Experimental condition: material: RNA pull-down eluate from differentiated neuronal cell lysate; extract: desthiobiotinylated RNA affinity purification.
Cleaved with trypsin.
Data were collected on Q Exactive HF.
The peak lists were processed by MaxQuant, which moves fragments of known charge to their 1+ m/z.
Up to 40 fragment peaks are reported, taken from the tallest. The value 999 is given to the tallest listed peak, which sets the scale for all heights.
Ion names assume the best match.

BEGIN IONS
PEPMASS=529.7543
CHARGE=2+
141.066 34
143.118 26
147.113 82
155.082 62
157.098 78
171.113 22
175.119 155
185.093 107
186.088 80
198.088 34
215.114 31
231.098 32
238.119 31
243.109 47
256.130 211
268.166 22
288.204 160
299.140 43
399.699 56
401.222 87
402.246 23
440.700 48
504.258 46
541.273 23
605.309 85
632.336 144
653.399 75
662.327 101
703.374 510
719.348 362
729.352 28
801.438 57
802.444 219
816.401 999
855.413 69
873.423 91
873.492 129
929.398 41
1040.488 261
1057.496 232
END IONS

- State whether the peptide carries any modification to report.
  No, nothing to report.

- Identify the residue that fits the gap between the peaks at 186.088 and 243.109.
  A difference of 57.021 is observed; it matches glycine (G), residue mass 57.021.

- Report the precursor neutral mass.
  Using (m/z − 1.00728) × 2, the mass is 1057.494 Da.

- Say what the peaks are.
  816.401 -> y9; 719.348 -> y8; 662.327 -> y7; 873.423 -> y10; 605.309 -> y6; 147.113 -> y1; 186.088 -> b3; 855.413 -> y10-H2O; 155.082 -> int(GP); 399.699 -> y9-H2O^2+; 243.109 -> b4; 504.258 -> y5; 215.114 -> a4

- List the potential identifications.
  GGAGPGGTGGGWK
Est. probability: 99%
Not ruled out: none in contention

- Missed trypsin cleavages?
  The peptide contains none.

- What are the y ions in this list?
  y1, y5, y6, y7, y8, y9 and y10.

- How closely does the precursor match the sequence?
  m/z calculated: 529.7543. Resulting error: -0.1 ppm.

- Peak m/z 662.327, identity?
  m/z 662.327, ion y7, the last 7 residues (GTGGGWK), charge 1+.